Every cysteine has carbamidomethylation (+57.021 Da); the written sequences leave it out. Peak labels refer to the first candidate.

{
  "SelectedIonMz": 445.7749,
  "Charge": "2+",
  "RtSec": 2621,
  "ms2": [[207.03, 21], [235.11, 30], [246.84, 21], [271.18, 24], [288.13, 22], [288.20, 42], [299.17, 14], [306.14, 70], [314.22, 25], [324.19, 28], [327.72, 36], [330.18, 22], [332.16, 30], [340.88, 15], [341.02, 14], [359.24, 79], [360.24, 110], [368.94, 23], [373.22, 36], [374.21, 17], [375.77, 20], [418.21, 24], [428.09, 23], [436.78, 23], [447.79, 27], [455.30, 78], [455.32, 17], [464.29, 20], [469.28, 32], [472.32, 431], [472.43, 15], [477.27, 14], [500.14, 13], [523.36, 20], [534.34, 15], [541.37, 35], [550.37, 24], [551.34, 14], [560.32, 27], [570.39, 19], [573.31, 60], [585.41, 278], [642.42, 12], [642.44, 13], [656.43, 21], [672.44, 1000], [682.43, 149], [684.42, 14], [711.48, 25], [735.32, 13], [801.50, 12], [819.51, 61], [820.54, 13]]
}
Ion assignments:
288.20 y2
359.24 y3
472.32 y4
585.41 y5
672.44 y6
819.51 y7
306.14 b3
271.18 y2-NH3
455.30 y4-NH3
327.72 y6-H2O²⁺
801.50 y7-H2O
288.13 b3-H2O
436.78 precursor-H2O²⁺
235.11 FS internal
Shortlist:
#1 AFSILAIR (firm, 99%)
Chemical formula: C42H71N11O10
Precursor mass error: -3.7 ppm
Bonds covered: 6 of 7
From protein: 3-oxoacyl-[acyl-carrier-protein] synthase 2 (CCNA_01750, A0A0H3CA77)
Residues: 365-372
Species: Caulobacter vibrioides
Observed mass: 889.535 Da
Residues the ladder does not order: I7-R8

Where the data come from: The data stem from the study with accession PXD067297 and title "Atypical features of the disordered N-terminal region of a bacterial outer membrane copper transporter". Sample organism: Caulobacter vibrioides NA1000. Conditions of this sample: strain: NA1000; medium: PYE. The digesting enzyme was trypsin. The mass spectrometer used for acquisition was timsTOF Pro.